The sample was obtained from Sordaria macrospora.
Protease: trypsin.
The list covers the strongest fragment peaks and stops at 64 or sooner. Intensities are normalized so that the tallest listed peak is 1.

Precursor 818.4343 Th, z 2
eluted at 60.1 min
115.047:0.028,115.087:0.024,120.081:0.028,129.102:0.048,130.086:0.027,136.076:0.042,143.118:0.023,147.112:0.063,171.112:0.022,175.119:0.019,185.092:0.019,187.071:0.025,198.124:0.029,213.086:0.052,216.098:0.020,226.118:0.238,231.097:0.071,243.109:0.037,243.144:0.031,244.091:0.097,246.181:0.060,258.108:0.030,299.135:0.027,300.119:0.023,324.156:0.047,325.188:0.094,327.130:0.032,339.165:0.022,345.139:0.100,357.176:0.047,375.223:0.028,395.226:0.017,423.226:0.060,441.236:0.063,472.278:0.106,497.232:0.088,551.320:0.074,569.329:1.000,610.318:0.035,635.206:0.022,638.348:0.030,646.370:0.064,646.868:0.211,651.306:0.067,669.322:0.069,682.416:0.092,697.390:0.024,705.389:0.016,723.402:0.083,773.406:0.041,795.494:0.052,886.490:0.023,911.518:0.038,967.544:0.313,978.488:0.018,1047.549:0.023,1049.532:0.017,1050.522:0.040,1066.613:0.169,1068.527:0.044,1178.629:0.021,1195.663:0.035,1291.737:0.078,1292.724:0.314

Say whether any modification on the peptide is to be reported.
No.

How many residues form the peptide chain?
A total of 16 residues.

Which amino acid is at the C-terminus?
K, that is, lysine.

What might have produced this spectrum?
GGETPQVGDILPPEVK 99%

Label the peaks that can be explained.
147.11 -> y1 | 246.18 -> y2 | 375.22 -> y3 | 472.28 -> y4 | 569.33 -> y5 | 682.42 -> y6 | 795.49 -> y7 | 967.54 -> y9 | 1066.61 -> y10 | 1291.74 -> y12 | 646.37 -> y12^2+ | 244.09 -> b3 | 345.14 -> b4 | 669.32 -> b7 | 129.10 -> y1-18 | 130.09 -> y1-17 | 551.32 -> y5-18 | 327.13 -> b4-18 | 651.31 -> b7-18 | 1049.53 -> b11-18 | 1050.52 -> b11-17 | 216.10 -> a3 | 187.07 -> GE internal | 198.12 -> PQ-28 internal | 213.09 -> ET-18 internal | 226.12 -> PQ internal | 231.10 -> ET internal | 324.16 -> PPE internal | 325.19 -> PQV internal | 423.23 -> PPEV internal | 497.23 -> PQVGD internal | 610.32 -> PQVGDI internal

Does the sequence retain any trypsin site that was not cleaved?
No, none.